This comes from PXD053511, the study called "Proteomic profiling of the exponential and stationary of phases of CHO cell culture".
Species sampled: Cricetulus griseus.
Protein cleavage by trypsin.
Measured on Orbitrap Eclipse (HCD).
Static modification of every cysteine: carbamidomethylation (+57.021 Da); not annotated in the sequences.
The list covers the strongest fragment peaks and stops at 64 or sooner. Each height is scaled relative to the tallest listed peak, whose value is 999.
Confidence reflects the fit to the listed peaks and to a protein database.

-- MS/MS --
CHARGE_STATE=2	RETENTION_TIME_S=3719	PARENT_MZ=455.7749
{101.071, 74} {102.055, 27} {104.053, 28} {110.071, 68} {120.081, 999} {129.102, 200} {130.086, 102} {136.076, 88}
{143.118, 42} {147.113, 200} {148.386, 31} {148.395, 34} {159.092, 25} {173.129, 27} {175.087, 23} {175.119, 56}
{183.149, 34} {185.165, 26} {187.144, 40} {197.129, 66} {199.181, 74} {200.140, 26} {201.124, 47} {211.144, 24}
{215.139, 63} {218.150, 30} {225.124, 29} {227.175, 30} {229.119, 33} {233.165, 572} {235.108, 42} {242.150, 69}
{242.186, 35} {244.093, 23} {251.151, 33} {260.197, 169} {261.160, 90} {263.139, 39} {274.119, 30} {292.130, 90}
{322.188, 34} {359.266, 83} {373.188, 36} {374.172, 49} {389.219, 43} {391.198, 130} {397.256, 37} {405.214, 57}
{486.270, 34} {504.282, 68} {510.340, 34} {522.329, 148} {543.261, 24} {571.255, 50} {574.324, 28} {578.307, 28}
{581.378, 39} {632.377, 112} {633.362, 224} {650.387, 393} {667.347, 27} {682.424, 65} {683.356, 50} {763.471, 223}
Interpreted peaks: 101.071 imm(Q) | 120.081 imm(F) | 129.102 y1-H2O+ | 130.086 y1-NH3+ | 136.076 imm(Y) | 147.113 y1+ | 233.165 a2+ | 242.150 int LQ | 242.186 y2-H2O+ | 260.197 y2+ | 261.160 b2+ | 263.139 int YV | 292.130 int QY | 359.266 y3+ | 389.219 b3+ | 391.198 int QYV | 405.214 int LQY | 504.282 int LQYV | 522.329 y4+ | 633.362 y5-NH3+ | 650.387 y5+ | 763.471 y6+
Possible sequences:
1. FLQYVLK (0.99)
PTMs: none; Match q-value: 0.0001; Neutral mass: 909.535 Da